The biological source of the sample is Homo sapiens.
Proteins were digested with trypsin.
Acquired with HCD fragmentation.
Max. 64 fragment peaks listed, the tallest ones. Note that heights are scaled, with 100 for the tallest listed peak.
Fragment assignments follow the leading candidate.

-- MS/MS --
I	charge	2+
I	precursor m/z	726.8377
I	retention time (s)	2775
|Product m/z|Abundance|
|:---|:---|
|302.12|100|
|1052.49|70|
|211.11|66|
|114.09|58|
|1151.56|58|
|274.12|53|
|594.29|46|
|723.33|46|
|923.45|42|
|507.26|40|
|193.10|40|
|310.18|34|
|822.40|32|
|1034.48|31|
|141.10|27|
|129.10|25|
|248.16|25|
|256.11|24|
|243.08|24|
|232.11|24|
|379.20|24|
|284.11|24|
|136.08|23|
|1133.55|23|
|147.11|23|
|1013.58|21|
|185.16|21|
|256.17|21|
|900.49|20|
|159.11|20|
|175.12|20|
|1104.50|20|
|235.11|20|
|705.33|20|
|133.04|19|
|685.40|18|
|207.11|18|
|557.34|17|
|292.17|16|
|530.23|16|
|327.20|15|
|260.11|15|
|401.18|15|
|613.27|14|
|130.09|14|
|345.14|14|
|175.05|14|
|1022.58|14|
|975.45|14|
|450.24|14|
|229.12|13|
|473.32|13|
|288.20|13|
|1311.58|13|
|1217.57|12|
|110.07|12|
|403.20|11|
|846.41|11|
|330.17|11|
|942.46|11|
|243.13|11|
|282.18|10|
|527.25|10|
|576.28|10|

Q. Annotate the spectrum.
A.
- y1 +K, 147.11
- y2 +T, 248.16
- y3 +M, 379.20
- y4 +A, 450.24
- y5 +G, 507.26
- y6 +S, 594.29
- y7 +E, 723.33
- y8 +V, 822.40
- y9 +T, 923.45
- y10 +E, 1052.49
- y11 +V, 1151.56
- y11^2, 576.28
- y12 +C(+57.02), 1311.58
- b2 +(+42.01)-VC(+57.02), 302.12
- b3 +V, 401.18
- b4 +E, 530.23
- y1-H2O, 129.10
- y1-NH3, 130.09
- y7-H2O, 705.33
- y10-H2O, 1034.48
- y11-H2O, 1133.55
- b2-H2O, 284.11
- b5-H2O, 613.27
- a1, 114.09
- a2, 274.12
- int VE-H2O, 211.11
- int VE, 229.12
- int C(+57.02)V-CO, 232.11
- int C(+57.02)V, 260.11
- int VET, 330.17
- int ESGA, 345.14
- immonium C(cam), 133.04

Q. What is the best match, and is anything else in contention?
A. (+42.01)-VC(+57.02)VETVESGAMTK
Posterior probability: 0.99
Lower-ranked matches: none in contention

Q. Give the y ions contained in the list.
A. y1, y2, y3, y4, y5, y6, y7, y8, y9, y10, y11 and y12.

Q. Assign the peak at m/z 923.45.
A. m/z 923.45 corresponds to y9, i.e. the last 9 residues (TVESGAMTK), charge 1+.